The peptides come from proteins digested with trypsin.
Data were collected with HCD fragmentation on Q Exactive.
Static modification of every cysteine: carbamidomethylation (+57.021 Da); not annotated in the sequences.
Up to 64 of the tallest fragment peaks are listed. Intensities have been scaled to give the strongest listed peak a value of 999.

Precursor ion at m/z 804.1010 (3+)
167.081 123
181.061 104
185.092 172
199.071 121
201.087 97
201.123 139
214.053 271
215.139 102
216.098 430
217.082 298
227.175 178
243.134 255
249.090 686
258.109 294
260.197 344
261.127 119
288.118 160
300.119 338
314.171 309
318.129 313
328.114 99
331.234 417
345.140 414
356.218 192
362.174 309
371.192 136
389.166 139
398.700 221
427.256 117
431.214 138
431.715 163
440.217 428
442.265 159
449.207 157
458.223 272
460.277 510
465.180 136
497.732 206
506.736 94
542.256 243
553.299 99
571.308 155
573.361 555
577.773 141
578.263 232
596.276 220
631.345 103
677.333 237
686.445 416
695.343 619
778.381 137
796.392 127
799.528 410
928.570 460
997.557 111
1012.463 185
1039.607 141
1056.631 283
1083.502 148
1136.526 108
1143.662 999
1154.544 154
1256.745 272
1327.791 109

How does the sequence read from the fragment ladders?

At charge 3+, a precursor m/z of 804.1010 gives a neutral mass of 2409.281 Da.

Reading from the C-terminal end, the y series starts at water plus a proton (19.018):
y2 260.197: +241.179 = a gap that may be K + L/I (this step gives no order)
y3 331.234: +71.037 = A
y4 460.277: +129.043 = E
y5 573.361: +113.084 = L/I
y6 686.445: +113.084 = L/I
y7 799.528: +113.083 = L/I
y8 928.570: +129.042 = E
y9 1056.631: +128.061 = Q
y10 1143.662: +87.031 = S
y11 1256.745: +113.083 = L/I
y12 1327.791: +71.046 = A
Taking the last y ion from MH+ leaves 1082.50 = an unassigned stretch

The b ions, taken from the N-terminus, build up from a proton (1.007):
b2 249.090: +248.083 = a gap that may be M(+15.99) + T (this step gives no order)
b3 362.174: +113.084 = L/I
b4 449.207: +87.033 = S
b5 596.276: +147.069 = F
b6 695.343: +99.067 = V
b7 796.392: +101.049 = T
b9 1012.463: +216.071 = a gap that may be D + T, or E + S (this step gives no order)
b10 1083.502: +71.039 = A
b11 1154.544: +71.042 = A

What the steps support is <gap 248.083>LSFVT<gap 216.071>AALSQELLLEA<gap 241.179>; they leave the rest open. I and L are not distinguished.

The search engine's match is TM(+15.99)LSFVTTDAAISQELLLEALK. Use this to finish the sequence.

TM(+15.99) accounts for the 248.083 gap (calc. 248.083).
TD accounts for the 216.071 gap (calc. 216.075).
LK accounts for the 241.179 gap (calc. 241.179).
Its calculated mass is 2409.271 Da, and the precursor gives 2409.281.

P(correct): 0.99
Annotation: y2 at 260.197, y3 at 331.234, y4 at 460.277, y5 at 573.361, y6 at 686.445, y7 at 799.528, y8 at 928.570, y9 at 1056.631, y10 at 1143.662, y11 at 1256.745, y12 at 1327.791, b2 at 249.090, b3 at 362.174, b4 at 449.207, b5 at 596.276, b6 at 695.343, b7 at 796.392, b9 at 1012.463, b10 at 1083.502, b11 at 1154.544, y4-H2O at 442.265, y9-NH3 at 1039.607, b2-CH4SO at 185.092, b5-H2O at 578.263, b6-CH4SO at 631.345, b6-H2O at 677.333, b7-H2O at 778.381, b11-H2O at 1136.526, internal-TD-H2O at 199.071, internal-EA at 201.087, internal-LS at 201.123, internal-EL-CO at 215.139, internal-SQ at 216.098, internal-TD at 217.082, internal-LL at 227.175, internal-EL at 243.134, internal-QE at 258.109, internal-M(+15.99)L at 261.127, internal-TDA at 288.118, internal-TTD-H2O at 300.119, internal-LEA at 314.171, internal-TTD at 318.129, internal-SQE at 345.140, internal-ELL at 356.218, internal-QEL at 371.192, internal-TTDA at 389.166, internal-LLEA at 427.256, internal-ISQE at 458.223